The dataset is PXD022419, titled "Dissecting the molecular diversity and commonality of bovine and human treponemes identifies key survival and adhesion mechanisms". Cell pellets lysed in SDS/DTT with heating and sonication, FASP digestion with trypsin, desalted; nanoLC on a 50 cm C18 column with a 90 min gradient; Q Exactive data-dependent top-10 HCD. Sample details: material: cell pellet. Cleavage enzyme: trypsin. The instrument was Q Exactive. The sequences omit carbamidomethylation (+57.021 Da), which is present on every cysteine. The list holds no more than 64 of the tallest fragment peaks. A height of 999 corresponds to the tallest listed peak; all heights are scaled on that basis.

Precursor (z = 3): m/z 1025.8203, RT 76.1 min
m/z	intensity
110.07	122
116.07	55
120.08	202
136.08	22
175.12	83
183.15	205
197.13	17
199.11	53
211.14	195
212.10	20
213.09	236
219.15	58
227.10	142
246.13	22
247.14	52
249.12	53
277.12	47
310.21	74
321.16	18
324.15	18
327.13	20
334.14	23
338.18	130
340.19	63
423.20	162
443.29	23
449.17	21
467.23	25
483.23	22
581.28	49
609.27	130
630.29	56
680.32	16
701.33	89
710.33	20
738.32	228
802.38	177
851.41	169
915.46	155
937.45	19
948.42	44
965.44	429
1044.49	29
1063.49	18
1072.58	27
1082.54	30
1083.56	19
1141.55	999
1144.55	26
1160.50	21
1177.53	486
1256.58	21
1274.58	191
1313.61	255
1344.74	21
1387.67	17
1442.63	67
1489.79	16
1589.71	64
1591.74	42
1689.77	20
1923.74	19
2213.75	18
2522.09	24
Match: DGIHWEINPDPIVFEGDPEITAYEYR, probability 0.99
Calculated mass: 3074.4298 Da
Precursor mass error: +3.0 ppm
Bond coverage: 21 of 25
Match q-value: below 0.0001
From protein: Beta-1,4-mannooligosaccharide phosphorylase (FUT82_11530, A0A0B7GW87)
Location: 79-104
Precursor neutral mass: 3074.439 Da
Annotated peaks: 110.07 is immonium H, 120.08 is immonium F, 136.08 is immonium Y, 175.12 is y1+, 183.15 is internal-PI-CO, 199.11 is internal-PE-CO, 211.14 is internal-PI, 212.10 is b4++, 213.09 is internal-PD, 219.15 is internal-VF-CO, 227.10 is internal-PE, 247.14 is internal-VF, 249.12 is internal-FE-CO, 277.12 is internal-FE, 310.21 is internal-PIV, 321.16 is y2-NH3+, 324.15 is internal-HW, 327.13 is internal-NPD, 334.14 is internal-FEG, 338.18 is y2+, 340.19 is internal-PEI, 423.20 is b4+, 449.17 is internal-FEGD, 467.23 is y3+, 483.23 is b8++, 609.27 is b5+, 630.29 is y4+, 701.33 is y5+, 710.33 is a6+, 738.32 is b6+, 802.38 is y6+, 851.41 is b7+, 915.46 is y7+, 937.45 is a8+, 948.42 is b8-NH3+, 965.44 is b8+, 1044.49 is y8+, 1141.55 is y9+, 1160.50 is b10-NH3+, 1177.53 is b10+, 1256.58 is y10+, 1274.58 is b11+, 1313.61 is y11+, 1387.67 is b12+, 1442.63 is y12+, 1589.71 is y13+